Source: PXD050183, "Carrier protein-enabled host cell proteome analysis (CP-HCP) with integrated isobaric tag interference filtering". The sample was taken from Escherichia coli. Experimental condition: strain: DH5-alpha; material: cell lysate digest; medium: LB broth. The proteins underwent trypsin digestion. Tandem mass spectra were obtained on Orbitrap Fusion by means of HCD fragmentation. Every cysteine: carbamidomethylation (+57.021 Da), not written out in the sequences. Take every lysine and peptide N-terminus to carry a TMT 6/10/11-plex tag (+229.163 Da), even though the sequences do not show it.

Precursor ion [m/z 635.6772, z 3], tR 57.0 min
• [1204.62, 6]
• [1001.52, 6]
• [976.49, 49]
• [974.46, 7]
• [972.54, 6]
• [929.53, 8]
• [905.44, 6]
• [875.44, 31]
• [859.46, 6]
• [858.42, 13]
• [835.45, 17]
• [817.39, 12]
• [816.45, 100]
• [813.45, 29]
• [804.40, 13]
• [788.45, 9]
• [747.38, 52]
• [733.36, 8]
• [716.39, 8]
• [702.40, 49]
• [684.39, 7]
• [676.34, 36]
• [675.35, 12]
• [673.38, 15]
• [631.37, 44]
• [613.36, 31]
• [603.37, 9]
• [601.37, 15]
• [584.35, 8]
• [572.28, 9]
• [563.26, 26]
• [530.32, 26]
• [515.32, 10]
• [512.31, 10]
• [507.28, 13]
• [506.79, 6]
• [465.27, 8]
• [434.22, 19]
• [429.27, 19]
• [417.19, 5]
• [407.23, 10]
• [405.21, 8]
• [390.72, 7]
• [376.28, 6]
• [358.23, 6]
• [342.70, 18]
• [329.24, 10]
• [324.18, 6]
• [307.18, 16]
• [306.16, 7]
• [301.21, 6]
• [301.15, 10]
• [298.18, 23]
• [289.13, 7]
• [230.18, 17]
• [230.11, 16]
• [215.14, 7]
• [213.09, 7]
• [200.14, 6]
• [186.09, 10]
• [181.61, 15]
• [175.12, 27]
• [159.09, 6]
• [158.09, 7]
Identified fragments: {"y1": 175.12, "y2": 306.16, "y3": 434.22, "y4": 563.26, "y5": 676.34, "y6": 747.38, "y7": 875.44, "y8": 976.49, "b1": 301.21, "b2": 358.23, "b3": 429.27, "b4": 530.32, "b5": 631.37, "b6": 702.40, "b7": 816.45, "b8": 929.53, "y1-NH3": 158.09, "y2-NH3": 289.13, "y3-NH3": 417.19, "y7-NH3": 858.42, "b4-H2O": 512.31, "b5-H2O": 613.36, "b6-H2O": 684.39, "a7": 788.45, "int(AN)": 186.09, "int(IT)": 215.14, "int(TQ)": 230.11, "int(TQA)": 301.15}
Suggested sequence: AGATTANITQAIEQMR [very strong]
PTMs: only the fixed ones
Formula: C76[13C]4H138N23[15N]O27S
Mass error: +5.7 ppm
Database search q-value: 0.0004
Protein match: Chaperone protein ClpB (clpB, P63285)
Measured neutral mass: 1904.010 Da
Cleavage: one end was not made by the enzyme